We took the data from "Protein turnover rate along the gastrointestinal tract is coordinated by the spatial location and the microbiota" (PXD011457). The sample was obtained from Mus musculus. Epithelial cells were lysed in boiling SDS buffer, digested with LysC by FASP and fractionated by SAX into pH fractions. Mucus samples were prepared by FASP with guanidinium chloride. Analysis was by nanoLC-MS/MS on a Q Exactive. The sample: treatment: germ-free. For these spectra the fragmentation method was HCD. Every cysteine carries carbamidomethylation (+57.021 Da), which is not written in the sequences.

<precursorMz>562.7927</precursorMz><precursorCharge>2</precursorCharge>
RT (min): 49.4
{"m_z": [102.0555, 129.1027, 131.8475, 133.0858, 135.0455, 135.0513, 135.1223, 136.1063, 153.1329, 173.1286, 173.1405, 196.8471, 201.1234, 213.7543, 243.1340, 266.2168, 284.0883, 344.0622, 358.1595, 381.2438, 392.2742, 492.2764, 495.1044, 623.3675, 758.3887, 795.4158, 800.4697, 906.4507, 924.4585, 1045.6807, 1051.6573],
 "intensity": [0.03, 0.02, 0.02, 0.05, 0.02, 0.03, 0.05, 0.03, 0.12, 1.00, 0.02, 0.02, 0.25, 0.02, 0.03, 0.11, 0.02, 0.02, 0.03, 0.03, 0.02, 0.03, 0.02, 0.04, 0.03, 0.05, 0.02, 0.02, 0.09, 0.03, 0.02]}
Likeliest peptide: SLEGDLEDLK[+6.0201]
Assignment confidence: 99%
Other contenders: nothing close
Modifications: a heavy SILAC label on K10 | Molecular formula: C41[13C]6H79N11O20 | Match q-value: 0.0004 | Species: Mus musculus
Identified fragments: 102.0555 = immonium E, 135.1223 = y1-H2O, 136.1063 = y1-NH3, 153.1329 = y1, 173.1286 = a2, 201.1234 = b2, 243.1340 = internal LE, 266.2168 = y2, 358.1595 = internal DLE, 381.2438 = y3, 492.2764 = y4-H2O, 623.3675 = y5, 795.4158 = y7, 906.4507 = y8-H2O, 924.4585 = y8